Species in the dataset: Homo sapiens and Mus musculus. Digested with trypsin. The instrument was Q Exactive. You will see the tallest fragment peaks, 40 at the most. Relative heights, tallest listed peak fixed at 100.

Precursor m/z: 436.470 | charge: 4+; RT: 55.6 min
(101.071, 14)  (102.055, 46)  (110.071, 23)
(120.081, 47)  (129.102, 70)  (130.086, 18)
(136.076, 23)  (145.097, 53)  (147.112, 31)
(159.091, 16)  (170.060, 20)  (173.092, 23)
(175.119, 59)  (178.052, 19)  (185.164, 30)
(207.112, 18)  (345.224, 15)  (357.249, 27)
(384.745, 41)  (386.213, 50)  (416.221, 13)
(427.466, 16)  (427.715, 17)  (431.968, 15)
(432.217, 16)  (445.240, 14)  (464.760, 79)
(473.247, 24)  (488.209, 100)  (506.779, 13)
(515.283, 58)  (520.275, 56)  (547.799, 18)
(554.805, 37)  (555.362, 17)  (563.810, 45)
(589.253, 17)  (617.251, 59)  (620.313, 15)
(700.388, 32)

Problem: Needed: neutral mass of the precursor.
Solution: The expression (m/z − 1.00728) × 4 evaluates to 1741.851 Da.

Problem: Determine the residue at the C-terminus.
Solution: That is arginine (R).

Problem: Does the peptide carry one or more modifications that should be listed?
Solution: Yes, report carbamidomethylation on C8.

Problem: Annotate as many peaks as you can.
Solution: 102.055 [immonium E]; 175.119 [y1]; 345.224 [y3]; 384.745 [y7(2+)]; 431.968 [precursor-H2O(4+)]; 432.217 [precursor-NH3(4+)]; 464.760 [y8(2+)]; 488.209 [b4]; 515.283 [y9(2+)]; 554.805 [y10-H2O(2+)]; 555.362 [y5]; 563.810 [y10(2+)]; 589.253 [a5]; 617.251 [b5]

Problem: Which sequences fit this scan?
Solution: TRDDEPTC(cam)GRPLGIR
Reliability: near certain

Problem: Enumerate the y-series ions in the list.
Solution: y1, y3, y5, y7, y8, y9 and y10.